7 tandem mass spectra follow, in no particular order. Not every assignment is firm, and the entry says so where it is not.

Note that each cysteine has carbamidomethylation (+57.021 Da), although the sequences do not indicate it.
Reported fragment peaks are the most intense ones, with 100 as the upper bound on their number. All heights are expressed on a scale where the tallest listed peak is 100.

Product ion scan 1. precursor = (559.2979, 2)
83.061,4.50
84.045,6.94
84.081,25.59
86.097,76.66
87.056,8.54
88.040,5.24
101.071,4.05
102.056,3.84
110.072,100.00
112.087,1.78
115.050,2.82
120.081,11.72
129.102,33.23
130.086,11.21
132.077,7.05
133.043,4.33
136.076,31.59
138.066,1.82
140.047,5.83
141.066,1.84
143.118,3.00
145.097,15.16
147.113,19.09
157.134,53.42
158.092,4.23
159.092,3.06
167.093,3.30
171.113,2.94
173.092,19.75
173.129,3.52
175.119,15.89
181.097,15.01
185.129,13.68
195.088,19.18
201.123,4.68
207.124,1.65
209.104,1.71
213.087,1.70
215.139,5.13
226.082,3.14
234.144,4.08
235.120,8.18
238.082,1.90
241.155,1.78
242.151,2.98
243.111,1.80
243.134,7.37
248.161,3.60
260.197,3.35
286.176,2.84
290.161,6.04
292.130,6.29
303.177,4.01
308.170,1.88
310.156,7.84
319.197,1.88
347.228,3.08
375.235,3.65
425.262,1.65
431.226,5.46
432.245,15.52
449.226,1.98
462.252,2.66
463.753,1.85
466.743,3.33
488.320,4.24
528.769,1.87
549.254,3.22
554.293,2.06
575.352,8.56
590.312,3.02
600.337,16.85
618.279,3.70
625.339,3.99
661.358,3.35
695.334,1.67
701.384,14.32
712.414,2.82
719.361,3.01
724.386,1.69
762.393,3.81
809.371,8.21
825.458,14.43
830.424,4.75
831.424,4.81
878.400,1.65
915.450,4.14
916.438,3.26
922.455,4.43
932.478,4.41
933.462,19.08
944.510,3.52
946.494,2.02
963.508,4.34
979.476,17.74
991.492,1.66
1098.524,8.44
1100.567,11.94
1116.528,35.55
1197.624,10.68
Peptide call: AIGNTAQN[+0.9840]SLK (0.95)
Fragment matches: 86.097 -> imm L/I | 157.134 -> a2 | 129.102 -> y1-H2O | 84.081 -> imm K-NH3 | 147.113 -> y1 | 933.462 -> y9 | 185.129 -> b2 | 130.086 -> y1-NH3 | 87.056 -> imm N | 84.045 -> imm Q-NH3 | 915.450 -> y9-H2O | 101.071 -> imm Q | 762.393 -> y7 | 260.197 -> y2 | 661.358 -> y6 | 916.438 -> y9-NH3 | 347.228 -> y3 | 590.312 -> y5 | 242.151 -> b3 | 462.252 -> y4

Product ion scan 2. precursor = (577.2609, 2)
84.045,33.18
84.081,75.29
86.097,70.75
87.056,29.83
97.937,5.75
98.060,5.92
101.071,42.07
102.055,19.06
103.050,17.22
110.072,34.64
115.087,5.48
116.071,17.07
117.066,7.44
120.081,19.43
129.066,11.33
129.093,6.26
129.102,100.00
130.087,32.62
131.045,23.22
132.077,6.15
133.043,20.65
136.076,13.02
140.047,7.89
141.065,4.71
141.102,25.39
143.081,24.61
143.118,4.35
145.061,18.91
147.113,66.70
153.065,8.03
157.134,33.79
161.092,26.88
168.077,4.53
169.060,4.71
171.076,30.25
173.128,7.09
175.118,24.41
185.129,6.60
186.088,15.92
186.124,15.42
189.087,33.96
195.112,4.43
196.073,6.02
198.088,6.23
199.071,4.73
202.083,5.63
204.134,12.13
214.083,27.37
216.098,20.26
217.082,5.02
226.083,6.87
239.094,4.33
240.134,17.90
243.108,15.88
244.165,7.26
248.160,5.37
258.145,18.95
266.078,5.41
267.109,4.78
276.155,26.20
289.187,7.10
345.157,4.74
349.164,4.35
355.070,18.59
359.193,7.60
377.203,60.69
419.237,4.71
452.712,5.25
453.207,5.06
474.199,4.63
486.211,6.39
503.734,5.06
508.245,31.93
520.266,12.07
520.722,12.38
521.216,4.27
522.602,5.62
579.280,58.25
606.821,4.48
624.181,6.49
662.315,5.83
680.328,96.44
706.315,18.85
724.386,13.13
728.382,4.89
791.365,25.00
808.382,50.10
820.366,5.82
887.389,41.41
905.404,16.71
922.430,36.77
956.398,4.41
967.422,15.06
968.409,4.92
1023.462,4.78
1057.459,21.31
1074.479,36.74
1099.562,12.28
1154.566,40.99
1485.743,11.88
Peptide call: [+43.0058]-STNQTAMTEK (0.90)
Fragment matches: 129.102 -> y1-H2O | 680.328 -> y6 | 84.081 -> imm K-NH3 | 147.113 -> y1 | 377.203 -> y3 | 579.280 -> y5 | 808.382 -> y7 | 101.071 -> imm Q | 922.430 -> y8 | 84.045 -> imm E-H2O | 130.087 -> y1-NH3 | 508.245 -> y4 | 87.056 -> imm N | 214.083 -> b2-H2O | 276.155 -> y2 | 791.365 -> y7-NH3 | 131.045 -> b1 | 102.055 -> imm E | 258.145 -> y2-H2O | 103.050 -> a1 | 905.404 -> y8-NH3 | 359.193 -> y3-H2O | 662.315 -> y6-H2O | 452.712 -> y8-H2O++ | 453.207 -> y8-NH3++ | 503.734 -> y9-NH3++ | 474.199 -> b4

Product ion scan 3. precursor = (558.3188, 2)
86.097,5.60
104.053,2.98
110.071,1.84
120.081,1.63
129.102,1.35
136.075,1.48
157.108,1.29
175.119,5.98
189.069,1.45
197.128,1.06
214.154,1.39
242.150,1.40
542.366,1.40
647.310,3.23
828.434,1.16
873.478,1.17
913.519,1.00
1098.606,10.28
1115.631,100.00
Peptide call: RVESVWALR (0.75); alternatively anything else (0.25)
Fragment matches: 1115.631 -> p | 175.119 -> y1 | 86.097 -> imm L/I | 157.108 -> y1-H2O | 828.434 -> b7

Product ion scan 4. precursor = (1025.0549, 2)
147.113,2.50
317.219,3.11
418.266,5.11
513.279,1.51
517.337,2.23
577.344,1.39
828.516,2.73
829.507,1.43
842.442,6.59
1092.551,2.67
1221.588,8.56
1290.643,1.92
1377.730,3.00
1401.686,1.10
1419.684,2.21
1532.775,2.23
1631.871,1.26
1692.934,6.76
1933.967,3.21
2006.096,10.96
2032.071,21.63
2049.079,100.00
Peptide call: [+43.0058]-VVDRPGYYVEPTIVTGLK (0.80); alternatively anything else (0.20)
Fragment matches: 1221.588 -> b10 | 1692.934 -> y15 | 418.266 -> y4 | 317.219 -> y3 | 828.516 -> y8 | 1092.551 -> b9 | 147.113 -> y1 | 517.337 -> y5 | 1532.775 -> b13 | 1419.684 -> b12 | 513.279 -> b4 | 1401.686 -> b12-H2O

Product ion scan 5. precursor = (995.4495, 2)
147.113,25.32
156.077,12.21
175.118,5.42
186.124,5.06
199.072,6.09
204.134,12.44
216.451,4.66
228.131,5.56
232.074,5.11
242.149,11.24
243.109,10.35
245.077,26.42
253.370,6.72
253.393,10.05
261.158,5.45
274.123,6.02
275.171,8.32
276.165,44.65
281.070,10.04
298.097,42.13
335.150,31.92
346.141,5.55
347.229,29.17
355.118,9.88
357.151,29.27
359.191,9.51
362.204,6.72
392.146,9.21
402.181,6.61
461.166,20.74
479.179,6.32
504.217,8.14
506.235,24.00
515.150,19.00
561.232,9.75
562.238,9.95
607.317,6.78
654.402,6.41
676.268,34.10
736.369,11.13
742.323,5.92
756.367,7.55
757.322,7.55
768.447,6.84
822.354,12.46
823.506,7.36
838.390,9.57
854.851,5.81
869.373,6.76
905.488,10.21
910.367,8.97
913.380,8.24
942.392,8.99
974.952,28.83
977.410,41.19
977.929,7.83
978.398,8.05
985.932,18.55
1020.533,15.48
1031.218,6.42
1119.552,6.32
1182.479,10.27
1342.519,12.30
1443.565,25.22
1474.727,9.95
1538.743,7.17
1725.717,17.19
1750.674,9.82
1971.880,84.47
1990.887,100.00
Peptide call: ESFDEFDVDHNGHITVK at M+1 (0.90)
Fragment matches: 347.229 -> y3 | 147.113 -> y1 | 461.166 -> b4-H2O | 985.932 -> p-H2O++ | 1725.717 -> b15-H2O | 1020.533 -> y9 | 905.488 -> y8 | 913.380 -> b16-NH3++ | 768.447 -> y7 | 654.402 -> y6 | 479.179 -> b4 | 199.072 -> b2-H2O | 346.141 -> b3-H2O

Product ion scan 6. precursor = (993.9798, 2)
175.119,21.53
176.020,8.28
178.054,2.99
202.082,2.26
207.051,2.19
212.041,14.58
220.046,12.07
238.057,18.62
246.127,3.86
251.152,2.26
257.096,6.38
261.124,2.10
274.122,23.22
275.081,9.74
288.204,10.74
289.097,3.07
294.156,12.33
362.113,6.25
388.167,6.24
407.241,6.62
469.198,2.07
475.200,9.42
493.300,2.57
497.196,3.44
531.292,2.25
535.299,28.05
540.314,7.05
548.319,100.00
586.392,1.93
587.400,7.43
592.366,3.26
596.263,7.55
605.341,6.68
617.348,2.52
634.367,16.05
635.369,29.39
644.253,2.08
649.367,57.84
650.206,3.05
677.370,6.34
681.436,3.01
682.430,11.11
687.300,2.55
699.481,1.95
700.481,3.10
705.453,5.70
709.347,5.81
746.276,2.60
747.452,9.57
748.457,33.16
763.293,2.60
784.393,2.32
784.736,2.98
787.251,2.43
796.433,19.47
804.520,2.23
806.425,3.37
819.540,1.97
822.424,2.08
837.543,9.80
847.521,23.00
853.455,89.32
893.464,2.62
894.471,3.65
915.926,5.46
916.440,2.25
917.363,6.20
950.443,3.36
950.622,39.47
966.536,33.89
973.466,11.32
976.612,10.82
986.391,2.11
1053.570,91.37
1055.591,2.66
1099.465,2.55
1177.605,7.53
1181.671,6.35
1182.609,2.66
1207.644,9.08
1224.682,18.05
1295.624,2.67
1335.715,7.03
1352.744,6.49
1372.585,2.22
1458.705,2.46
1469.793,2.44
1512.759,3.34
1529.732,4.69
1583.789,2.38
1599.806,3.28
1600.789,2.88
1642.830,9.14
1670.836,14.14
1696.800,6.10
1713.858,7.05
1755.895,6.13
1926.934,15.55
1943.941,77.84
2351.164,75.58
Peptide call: ICNSCQK[+43.0058]SLGFTPYLR (0.90)
Fragment matches: 548.319 -> y4 | 1053.570 -> y9 | 853.455 -> y7 | 649.367 -> y5 | 966.536 -> y8 | 274.122 -> b2 | 175.119 -> y1 | 796.433 -> y6 | 1224.682 -> y10 | 288.204 -> y2 | 275.081 -> internal CN | 475.200 -> b4 | 1207.644 -> y10-NH3 | 596.263 -> b10++ | 1713.858 -> y14 | 1335.715 -> y11-NH3 | 1352.744 -> y11 | 362.113 -> internal CNS | 388.167 -> b3 | 917.363 -> b7-NH3 | 1696.800 -> y14-NH3 | 246.127 -> a2 | 1512.759 -> y12 | 1599.806 -> y13 | 289.097 -> internal CQ | 763.293 -> b6 | 202.082 -> internal NS | 531.292 -> y4-NH3 | 261.124 -> internal PY

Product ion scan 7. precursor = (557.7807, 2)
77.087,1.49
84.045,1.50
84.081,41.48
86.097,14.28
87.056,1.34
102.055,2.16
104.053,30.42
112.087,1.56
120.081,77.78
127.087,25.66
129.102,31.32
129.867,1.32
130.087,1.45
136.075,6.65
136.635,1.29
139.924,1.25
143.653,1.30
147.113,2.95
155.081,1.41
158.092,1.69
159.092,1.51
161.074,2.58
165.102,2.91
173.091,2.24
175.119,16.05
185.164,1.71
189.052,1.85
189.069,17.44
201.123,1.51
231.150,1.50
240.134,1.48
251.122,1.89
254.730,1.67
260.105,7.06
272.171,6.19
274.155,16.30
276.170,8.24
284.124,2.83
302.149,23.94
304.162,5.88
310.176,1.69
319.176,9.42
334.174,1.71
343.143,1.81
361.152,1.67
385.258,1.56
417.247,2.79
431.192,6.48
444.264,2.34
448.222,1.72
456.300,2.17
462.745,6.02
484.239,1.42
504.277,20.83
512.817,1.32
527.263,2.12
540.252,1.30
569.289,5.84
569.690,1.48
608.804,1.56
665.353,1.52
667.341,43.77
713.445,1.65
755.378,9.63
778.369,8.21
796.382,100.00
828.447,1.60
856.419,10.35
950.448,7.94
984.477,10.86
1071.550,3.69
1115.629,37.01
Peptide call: [+43.0058]-FKEYSIER (0.80); alternatively FK[+43.0058]EYSIER (0.10)
Fragment matches (best match): 796.382 -> y6 | 120.081 -> imm F | 667.341 -> y5 | 84.081 -> imm K-NH3 | 302.149 -> b2-NH3 | 504.277 -> y4 | 175.119 -> y1 | 86.097 -> imm L/I | 319.176 -> b2 | 778.369 -> y6-H2O | 136.075 -> imm Y | 431.192 -> b3-NH3 | 462.745 -> y7++ | 304.162 -> y2 | 417.247 -> y3 | 102.055 -> imm E | 448.222 -> b3 | 334.174 -> y5++ | 158.092 -> y1-NH3 | 112.087 -> imm R-NH3 | 201.123 -> internal SI | 84.045 -> imm E-H2O

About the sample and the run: Species of origin: Nematostella vectensis. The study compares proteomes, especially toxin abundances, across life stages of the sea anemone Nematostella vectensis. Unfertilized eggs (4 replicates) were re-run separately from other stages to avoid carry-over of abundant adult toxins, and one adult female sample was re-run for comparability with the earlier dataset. The digest was prepared with trypsin. The data come from Q Exactive. These are deconvoluted peaks, so an ion of higher charge, the precursor included, can appear at its 1+ m/z.